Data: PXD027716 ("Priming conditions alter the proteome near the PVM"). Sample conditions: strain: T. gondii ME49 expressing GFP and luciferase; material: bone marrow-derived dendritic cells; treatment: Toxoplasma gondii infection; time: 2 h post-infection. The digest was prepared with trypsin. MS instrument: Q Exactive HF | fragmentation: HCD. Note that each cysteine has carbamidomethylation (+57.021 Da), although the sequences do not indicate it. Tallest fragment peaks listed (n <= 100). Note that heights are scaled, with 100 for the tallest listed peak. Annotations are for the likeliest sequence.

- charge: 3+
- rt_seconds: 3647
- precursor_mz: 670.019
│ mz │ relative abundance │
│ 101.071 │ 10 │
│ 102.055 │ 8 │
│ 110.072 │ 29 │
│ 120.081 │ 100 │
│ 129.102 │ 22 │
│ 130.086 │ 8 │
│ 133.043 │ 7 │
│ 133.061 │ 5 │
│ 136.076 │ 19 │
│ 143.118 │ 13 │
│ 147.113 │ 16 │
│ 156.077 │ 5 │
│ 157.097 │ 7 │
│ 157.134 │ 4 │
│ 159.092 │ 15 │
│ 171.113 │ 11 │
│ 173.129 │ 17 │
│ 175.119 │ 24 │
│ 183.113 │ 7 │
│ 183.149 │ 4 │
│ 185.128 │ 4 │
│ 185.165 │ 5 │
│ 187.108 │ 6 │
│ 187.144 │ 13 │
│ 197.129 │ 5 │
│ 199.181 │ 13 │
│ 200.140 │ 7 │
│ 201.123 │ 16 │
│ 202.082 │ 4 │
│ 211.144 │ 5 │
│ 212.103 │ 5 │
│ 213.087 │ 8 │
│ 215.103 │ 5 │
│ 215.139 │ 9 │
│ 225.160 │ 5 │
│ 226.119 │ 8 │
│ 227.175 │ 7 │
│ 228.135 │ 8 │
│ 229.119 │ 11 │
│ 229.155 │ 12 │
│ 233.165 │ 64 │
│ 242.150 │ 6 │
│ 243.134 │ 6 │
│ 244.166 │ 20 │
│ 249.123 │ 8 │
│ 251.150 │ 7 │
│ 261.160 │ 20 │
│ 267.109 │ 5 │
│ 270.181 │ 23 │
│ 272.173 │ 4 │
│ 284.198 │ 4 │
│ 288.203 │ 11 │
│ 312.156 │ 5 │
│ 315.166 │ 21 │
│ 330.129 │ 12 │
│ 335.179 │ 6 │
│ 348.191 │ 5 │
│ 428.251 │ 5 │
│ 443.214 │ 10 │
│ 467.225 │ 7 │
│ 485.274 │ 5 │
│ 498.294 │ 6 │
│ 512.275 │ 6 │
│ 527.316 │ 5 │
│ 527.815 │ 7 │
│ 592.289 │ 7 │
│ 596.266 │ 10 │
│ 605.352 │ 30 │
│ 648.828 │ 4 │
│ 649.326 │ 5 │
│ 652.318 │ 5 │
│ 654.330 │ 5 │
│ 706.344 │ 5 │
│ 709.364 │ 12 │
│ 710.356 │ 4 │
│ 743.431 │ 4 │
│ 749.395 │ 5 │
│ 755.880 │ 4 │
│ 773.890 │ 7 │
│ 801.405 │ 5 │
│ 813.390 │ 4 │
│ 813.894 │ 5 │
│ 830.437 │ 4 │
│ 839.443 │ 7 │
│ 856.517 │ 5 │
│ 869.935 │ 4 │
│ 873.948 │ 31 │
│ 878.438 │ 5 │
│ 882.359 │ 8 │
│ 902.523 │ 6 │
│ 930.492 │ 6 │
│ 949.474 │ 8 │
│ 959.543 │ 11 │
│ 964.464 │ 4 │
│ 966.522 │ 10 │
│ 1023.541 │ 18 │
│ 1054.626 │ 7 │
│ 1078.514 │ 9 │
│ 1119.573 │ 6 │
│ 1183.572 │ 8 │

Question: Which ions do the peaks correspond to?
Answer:
H immonium: 110.072
a2: 129.102
C(cam) immonium: 133.043
b2: 157.097
y1: 175.119
b3: 270.181
internal GIL: 284.198
y2: 288.203
internal DVD: 330.129
y5 2+: 335.179
internal LDVD: 443.214
b5: 498.294
y9 2+: 512.275
y10 2+: 592.289
y5-CH4SO: 605.352
y11 2+: 648.828
y11 2+ M+1: 649.326
y5-NH3: 652.318
y12 2+: 706.344
y13 2+: 755.880
y14 2+: 813.390
y14 2+ M+1: 813.894
y15 2+: 869.935
y8-CH4SO: 902.523
y9-CH4SO: 959.543
y8: 966.522
y9: 1023.541
y10-CH4SO: 1119.573
y10: 1183.572

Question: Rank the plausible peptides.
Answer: VGILDVDLCGPSIPHM[Oxidation]LR 99%

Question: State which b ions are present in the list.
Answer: b2, b3 and b5.